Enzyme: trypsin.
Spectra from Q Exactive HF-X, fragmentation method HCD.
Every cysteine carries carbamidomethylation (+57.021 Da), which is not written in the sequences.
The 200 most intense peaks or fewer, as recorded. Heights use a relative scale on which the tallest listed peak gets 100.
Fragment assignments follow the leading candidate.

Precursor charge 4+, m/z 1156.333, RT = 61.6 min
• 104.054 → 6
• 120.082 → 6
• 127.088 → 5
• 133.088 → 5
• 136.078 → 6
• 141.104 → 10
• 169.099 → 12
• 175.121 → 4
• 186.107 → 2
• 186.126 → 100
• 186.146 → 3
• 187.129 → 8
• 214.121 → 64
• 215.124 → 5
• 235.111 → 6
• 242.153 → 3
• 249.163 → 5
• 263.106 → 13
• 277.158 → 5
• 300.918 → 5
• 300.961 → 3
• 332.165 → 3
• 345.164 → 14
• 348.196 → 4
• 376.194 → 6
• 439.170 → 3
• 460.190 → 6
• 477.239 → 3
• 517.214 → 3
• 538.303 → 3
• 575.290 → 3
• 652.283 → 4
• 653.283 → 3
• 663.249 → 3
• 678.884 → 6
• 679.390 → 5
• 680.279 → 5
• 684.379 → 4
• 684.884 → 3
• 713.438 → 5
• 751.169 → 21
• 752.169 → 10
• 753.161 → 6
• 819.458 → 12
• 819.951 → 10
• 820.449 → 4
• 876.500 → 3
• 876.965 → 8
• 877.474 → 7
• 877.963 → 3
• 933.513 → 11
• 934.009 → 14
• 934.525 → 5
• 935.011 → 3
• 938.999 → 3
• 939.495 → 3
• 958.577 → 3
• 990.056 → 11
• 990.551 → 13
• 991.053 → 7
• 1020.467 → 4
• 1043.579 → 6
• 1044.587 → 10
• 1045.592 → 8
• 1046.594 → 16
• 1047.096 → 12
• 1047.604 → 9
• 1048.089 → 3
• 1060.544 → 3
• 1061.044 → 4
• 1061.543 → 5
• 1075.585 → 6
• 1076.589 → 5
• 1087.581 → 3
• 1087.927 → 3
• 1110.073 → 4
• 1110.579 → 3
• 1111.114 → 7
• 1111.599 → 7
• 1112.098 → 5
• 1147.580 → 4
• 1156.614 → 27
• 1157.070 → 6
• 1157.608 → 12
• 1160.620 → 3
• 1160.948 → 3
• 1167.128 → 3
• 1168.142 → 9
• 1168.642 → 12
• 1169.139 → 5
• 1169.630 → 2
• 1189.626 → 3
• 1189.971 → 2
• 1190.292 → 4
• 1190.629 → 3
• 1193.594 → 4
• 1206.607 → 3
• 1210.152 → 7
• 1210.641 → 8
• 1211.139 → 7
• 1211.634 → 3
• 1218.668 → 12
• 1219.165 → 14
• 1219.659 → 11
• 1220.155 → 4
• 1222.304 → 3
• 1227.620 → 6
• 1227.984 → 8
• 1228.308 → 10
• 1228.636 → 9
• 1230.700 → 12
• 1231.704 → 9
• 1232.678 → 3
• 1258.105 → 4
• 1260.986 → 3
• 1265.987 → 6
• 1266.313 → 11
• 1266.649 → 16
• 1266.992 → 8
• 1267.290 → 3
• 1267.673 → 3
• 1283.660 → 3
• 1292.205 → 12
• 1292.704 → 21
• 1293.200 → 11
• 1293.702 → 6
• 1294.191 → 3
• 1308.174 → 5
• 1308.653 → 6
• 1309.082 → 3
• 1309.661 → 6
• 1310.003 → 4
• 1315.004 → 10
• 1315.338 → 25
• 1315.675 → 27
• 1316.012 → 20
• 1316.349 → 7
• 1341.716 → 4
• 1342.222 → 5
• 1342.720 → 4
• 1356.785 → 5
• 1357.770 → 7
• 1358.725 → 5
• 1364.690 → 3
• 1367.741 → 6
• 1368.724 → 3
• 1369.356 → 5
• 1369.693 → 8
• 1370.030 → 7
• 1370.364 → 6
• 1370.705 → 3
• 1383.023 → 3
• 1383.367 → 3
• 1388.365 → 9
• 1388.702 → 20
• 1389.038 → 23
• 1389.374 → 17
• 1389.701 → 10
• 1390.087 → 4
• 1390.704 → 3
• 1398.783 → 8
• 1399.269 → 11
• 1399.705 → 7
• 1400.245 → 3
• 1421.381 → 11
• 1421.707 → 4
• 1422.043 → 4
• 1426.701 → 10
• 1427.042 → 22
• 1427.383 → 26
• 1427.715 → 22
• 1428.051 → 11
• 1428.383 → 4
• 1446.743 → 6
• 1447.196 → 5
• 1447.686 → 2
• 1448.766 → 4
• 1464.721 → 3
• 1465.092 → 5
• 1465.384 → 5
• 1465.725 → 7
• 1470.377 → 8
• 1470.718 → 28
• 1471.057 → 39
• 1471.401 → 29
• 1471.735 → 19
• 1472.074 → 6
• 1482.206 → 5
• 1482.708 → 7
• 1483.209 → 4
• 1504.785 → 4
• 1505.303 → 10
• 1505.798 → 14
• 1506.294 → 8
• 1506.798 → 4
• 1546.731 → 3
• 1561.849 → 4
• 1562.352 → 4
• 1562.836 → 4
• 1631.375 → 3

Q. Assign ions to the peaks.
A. {"175.121": "y1", "713.438": "y6", "876.500": "y7", "1230.700": "y10", "1367.741": "y11", "684.379": "y11^2+", "819.458": "y14^2+", "876.965": "y15^2+", "933.513": "y16^2+", "990.056": "y17^2+", "1046.594": "y18^2+", "1111.114": "y19^2+", "1168.142": "y20^2+", "1218.668": "y21^2+", "1292.205": "y22^2+", "1341.716": "y23^2+", "1505.303": "y26^2+", "1561.849": "y27^2+", "1160.620": "y30^3+", "1189.626": "y31^3+", "1227.620": "y32^3+", "1265.987": "y33^3+", "1315.004": "y34^3+", "1369.356": "y35^3+", "1388.365": "y36^3+", "1426.701": "y37^3+", "1470.377": "y38^3+", "214.121": "b2", "345.164": "b3", "460.190": "b4", "517.214": "b5", "680.279": "b6", "1020.467": "b18^2+", "1210.152": "y21-NH3^2+", "1283.660": "y22-NH3^2+", "663.249": "b6-NH3", "186.126": "a2", "652.283": "a6", "235.111": "internal FD-CO", "263.106": "internal FD", "348.196": "internal VFT", "104.054": "Imm-M", "120.082": "Imm-F", "136.078": "Imm-Y", "187.129": "a2 isotope", "215.124": "b2 isotope", "653.283": "a6 isotope", "684.884": "y11^2+ isotope", "877.474": "y15^2+ isotope", "934.009": "y16^2+ isotope", "990.551": "y17^2+ isotope", "991.053": "y17^2+ 2nd isotope", "1047.096": "y18^2+ isotope", "1047.604": "y18^2+ 2nd isotope", "1160.948": "y30^3+ isotope", "1168.642": "y20^2+ isotope", "1169.139": "y20^2+ 2nd isotope", "1169.630": "y20^2+ 3rd isotope", "1189.971": "y31^3+ isotope", "1219.165": "y21^2+ isotope", "1219.659": "y21^2+ 2nd isotope", "1220.155": "y21^2+ 3rd isotope", "1231.704": "y10 isotope", "1266.313": "y33^3+ isotope", "1266.649": "y33^3+ 2nd isotope", "1266.992": "y33^3+ 3rd isotope", "1292.704": "y22^2+ isotope", "1293.200": "y22^2+ 2nd isotope", "1293.702": "y22^2+ 3rd isotope", "1315.338": "y34^3+ isotope", "1315.675": "y34^3+ 2nd isotope", "1316.012": "y34^3+ 3rd isotope", "1342.222": "y23^2+ isotope", "1342.720": "y23^2+ 2nd isotope", "1369.693": "y35^3+ isotope", "1370.030": "y35^3+ 2nd isotope", "1370.364": "y35^3+ 3rd isotope", "1388.702": "y36^3+ isotope", "1389.038": "y36^3+ 2nd isotope", "1389.374": "y36^3+ 3rd isotope", "1427.042": "y37^3+ isotope", "1427.383": "y37^3+ 2nd isotope", "1427.715": "y37^3+ 3rd isotope", "1470.718": "y38^3+ isotope", "1471.057": "y38^3+ 2nd isotope", "1471.401": "y38^3+ 3rd isotope", "1505.798": "y26^2+ isotope", "1506.294": "y26^2+ 2nd isotope", "1506.798": "y26^2+ 3rd isotope", "1562.352": "y27^2+ isotope"}

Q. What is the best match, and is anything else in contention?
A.
1) NVMDGYFDNSGYHLNVNVFTNELLLDAQAHPEKYPNLTIR [0.99]

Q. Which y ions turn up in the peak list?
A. y1, y6, y7, y10, y11, y14, y15, y16, y17, y18, y19, y20, y21, y22, y23, y26, y27, y30, y31, y32, y33, y34, y35, y36, y37 and y38.